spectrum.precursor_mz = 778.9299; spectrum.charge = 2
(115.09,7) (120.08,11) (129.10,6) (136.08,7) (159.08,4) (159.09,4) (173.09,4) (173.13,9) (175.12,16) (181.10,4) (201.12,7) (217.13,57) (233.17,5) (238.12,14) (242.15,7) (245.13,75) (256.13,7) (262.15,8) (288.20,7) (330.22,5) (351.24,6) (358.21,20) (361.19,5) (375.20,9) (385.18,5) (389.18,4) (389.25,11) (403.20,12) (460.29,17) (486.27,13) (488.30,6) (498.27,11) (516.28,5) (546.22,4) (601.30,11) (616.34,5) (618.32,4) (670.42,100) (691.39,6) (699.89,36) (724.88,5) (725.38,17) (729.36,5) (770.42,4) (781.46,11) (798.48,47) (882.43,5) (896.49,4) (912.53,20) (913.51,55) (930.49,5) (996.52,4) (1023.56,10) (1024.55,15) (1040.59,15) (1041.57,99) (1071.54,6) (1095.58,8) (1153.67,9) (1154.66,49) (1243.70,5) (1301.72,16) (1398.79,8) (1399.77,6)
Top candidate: GTPFIQN[Deamidated]QPIATLR
Confidence in the match: 95%
Modified residues: deamidation on N7
Calculated mass: 1555.8358 Da
Precursor error: +6.0 ppm
Intensity explained: 79%
Protein match: Uncharacterized protein C17orf78 homolog (Gm11437, Q5QR91)
Taxon: Mus musculus
Neutral mass: 1555.845 Da
Peak identities: {"175.12": "y1", "288.20": "y2", "389.25": "y3", "460.29": "y4", "670.42": "y6", "798.48": "y7", "913.51": "y8", "1041.57": "y9", "1154.66": "y10", "1301.72": "y11", "1398.79": "y12", "699.89": "y12++", "159.08": "b2", "256.13": "b3", "403.20": "b4", "516.28": "b5", "781.46": "y7-NH3", "896.49": "y8-NH3", "1023.56": "y9-H2O", "1024.55": "y9-NH3", "691.39": "y12-NH3++", "238.12": "b3-H2O", "385.18": "b4-H2O", "498.27": "b5-H2O", "375.20": "a4", "770.42": "prec-NH3++", "173.09": "int. AT", "217.13": "int. PF-CO", "242.15": "int. IQ", "245.13": "int. PF", "358.21": "int. PFI", "486.27": "int. PFIQ", "601.30": "int. PFIQN[Deamidated]", "729.36": "int. PFIQN[Deamidated]Q", "120.08": "imm(F)"}

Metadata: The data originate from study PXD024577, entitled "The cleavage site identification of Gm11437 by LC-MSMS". The sample was sourced from Mus musculus. Sf9 culture medium purified by SP Sepharose and Superdex 200 chromatography, SDS-PAGE with Coomassie stain, in-gel digestion (trypsin, Asp-N+trypsin or trypsin+chymotrypsin), LC-MS/MS on Q Exactive. Digest: trypsin. Data acquired on Q Exactive.